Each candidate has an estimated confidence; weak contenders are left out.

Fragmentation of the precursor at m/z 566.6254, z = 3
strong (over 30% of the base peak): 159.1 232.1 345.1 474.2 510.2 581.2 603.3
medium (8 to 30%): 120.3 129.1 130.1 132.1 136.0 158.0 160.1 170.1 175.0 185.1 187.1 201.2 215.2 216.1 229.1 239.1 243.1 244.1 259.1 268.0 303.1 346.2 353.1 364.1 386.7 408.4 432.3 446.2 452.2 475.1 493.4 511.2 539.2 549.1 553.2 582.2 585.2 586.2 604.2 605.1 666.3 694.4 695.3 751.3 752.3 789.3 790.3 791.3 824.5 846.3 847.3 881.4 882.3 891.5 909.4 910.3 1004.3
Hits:
1. [Gln->pyro-Glu]-QRLEALGTGWEELGR [0.99]
Precursor error: +0.6 ppm
Cleavages seen: 12 of 14
Protein's organism: Rattus norvegicus
Peak identities:
* 158.0 = y1-NH3
* 159.1 = immonium W
* 175.0 = y1
* 232.1 = y2
* 268.0 = b2
* 345.1 = y3
* 364.1 = b3-NH3
* 474.2 = y4
* 475.1 = y4 iso1
* 510.2 = b4
* 511.2 = b4 iso1
* 539.2 = b10-H2O++
* 581.2 = b5
* 582.2 = b5 iso1
* 585.2 = y5-H2O
* 603.3 = y5
* 604.2 = y5 iso1
* 666.3 = a6
* 694.4 = b6
* 695.3 = b6 iso1
* 751.3 = b7
* 752.3 = b7 iso1
* 789.3 = y6
* 790.3 = y6 iso1
* 846.3 = y7
* 847.3 = y7 iso1
* 909.4 = b9
* 1004.3 = y9

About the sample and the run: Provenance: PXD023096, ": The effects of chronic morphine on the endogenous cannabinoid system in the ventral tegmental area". Organism of origin: Rattus norvegicus. The sample: strain: Sprague Dawley; material: ventral tegmental area tissue; extract: RIPA lysate, SDS-PAGE in-gel trypsin digest. MS used: Orbitrap Fusion Lumos. Low-resolution MS/MS; allow 0.5 m/z on fragment masses.